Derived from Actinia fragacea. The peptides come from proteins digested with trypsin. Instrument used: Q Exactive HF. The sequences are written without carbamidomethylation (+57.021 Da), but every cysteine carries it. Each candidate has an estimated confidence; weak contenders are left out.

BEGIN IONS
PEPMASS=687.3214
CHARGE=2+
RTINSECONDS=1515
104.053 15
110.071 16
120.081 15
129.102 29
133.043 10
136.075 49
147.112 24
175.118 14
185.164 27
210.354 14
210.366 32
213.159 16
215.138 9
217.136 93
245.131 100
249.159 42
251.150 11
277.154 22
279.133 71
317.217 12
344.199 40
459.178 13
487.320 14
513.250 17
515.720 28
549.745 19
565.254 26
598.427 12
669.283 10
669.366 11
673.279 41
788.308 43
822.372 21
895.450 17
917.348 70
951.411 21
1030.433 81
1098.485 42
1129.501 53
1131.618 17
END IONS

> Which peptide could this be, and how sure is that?
MLVIEDCHNSR (confidence 0.99)

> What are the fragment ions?
104.053  imm M
110.071  imm H
133.043  imm C(cam)
175.118  y1
185.164  internal-LV-CO
213.159  internal-LV
217.136  a2
245.131  b2
344.199  b3
459.178  y7++
513.250  y4
515.720  y8++
565.254  y9++
673.279  y5
788.308  y6
917.348  y7
1030.433  y8
1129.501  y9